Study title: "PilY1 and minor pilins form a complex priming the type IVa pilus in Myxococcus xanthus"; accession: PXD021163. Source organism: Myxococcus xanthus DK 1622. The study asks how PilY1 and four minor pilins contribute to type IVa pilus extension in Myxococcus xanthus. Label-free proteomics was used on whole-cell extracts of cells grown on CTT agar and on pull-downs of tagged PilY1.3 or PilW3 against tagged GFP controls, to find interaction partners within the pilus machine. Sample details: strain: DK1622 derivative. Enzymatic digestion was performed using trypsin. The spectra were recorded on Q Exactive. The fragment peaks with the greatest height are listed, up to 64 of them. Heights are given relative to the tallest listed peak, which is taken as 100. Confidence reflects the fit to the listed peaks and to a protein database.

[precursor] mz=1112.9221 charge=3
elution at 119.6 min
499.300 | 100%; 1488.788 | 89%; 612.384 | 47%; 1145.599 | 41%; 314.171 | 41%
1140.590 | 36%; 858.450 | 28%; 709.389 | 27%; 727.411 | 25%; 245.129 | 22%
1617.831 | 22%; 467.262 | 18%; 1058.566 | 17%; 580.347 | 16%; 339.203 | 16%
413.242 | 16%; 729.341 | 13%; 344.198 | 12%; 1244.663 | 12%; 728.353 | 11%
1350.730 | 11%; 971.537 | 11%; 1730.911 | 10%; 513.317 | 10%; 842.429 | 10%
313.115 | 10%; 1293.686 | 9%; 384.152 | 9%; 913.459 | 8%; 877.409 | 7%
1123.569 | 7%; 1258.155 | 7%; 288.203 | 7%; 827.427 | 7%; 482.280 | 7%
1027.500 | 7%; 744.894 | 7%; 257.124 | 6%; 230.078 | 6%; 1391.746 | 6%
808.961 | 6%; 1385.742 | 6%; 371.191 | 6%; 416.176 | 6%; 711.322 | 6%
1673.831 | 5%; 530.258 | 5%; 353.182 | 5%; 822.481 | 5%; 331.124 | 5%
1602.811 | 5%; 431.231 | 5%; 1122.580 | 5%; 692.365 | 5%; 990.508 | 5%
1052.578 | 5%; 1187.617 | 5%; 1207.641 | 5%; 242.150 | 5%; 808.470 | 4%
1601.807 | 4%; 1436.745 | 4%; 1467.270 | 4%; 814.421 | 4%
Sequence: DVVVSGGDIANLPIQQLEPFVSSLMDIPNIR 0.99
PTMs: none
Chemical formula: C148H242N38O47S
Monoisotopic mass: 3335.7435 Da
Cleavages seen: 21 of 30
Source protein: L-lysine 2,3-aminomutase (MXAN_4699, Q1D3A8)
Location: 212-242
Measured neutral mass: 3335.744 Da
Fragment assignments: internal-GGD (230.08) | internal-IQ (242.15) | internal-PF (245.13) | internal-QQ (257.12) | y2 (288.20) | b3 (314.17) | internal-PIQ (339.20) | internal-PFV (344.20) | internal-QLE-H2O (353.18) | internal-QLE (371.19) | b4 (413.24) | internal-PFVS (431.23) | internal-PIQQ (467.26) | y4 (499.30) | internal-PIQQL (580.35) | y5 (612.38) | internal-PIQQLE (709.39) | y6 (727.41) | b8 (729.34) | y13²⁺ (744.89) | b9 (842.43) | y7 (858.45) | b10 (913.46) | y8 (971.54) | b11 (1027.50) | y9 (1058.57) | b12-H2O (1122.58) | b12-NH3 (1123.57) | b12 (1140.59) | y10 (1145.60) | y11 (1244.66) | b14 (1350.73) | y12 (1391.75) | y13 (1488.79) | y14 (1617.83) | y15 (1730.91)